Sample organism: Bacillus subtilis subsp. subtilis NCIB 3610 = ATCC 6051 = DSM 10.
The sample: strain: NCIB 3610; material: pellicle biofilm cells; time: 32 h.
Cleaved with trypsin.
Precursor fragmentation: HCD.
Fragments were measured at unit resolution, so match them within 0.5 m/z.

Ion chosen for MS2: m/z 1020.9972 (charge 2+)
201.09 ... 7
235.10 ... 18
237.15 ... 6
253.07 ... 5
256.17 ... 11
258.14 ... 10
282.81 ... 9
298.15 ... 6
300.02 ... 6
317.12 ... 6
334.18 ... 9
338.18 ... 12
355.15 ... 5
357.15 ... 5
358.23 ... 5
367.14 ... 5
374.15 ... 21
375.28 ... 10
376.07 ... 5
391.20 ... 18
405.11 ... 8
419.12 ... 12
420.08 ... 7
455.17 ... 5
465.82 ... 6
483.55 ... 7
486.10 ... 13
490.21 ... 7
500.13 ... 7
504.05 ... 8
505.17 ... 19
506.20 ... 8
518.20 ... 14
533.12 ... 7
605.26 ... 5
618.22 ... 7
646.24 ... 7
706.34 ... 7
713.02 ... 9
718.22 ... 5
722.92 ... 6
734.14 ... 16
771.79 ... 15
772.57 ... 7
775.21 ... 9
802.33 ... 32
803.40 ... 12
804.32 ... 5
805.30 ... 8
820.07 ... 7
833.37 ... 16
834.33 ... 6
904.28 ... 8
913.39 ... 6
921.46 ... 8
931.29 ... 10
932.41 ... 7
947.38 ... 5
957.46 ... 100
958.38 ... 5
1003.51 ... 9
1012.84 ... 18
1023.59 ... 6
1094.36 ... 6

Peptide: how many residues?
19 residues long.

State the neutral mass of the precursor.
From (m/z − 1.00728) × 2 we get 2039.980 Da.

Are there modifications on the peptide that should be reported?
No, none.

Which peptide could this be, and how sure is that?
AEGQNPHVNYEPSIMGGLK [near certain]

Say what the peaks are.
* 802.33 = y_8
* 374.15 = y_4
* 505.17 = y_5
* 833.37 = b_8
* 734.14 = b_7
* 771.79 = y_14 2+
* 803.40 = y_8 13C
* 931.29 = y_9
* 258.14 = b_3
* 506.20 = y_5 13C
* 805.30 = a_8
* 932.41 = y_9 13C
* 706.34 = a_7
* 500.13 = b_5
* 201.09 = b_2
* 618.22 = y_6
* 913.39 = y_9-H2O
* 722.92 = y_13 2+
* 317.12 = y_3
* 1094.36 = y_10
* 300.02 = y_3-NH3
* 834.33 = b_8 13C
* 358.23 = a_4
* 947.38 = b_9
* 357.15 = y_4-NH3

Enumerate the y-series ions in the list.
y3, y4, y5, y6, y8, y9, y10, y13 and y14.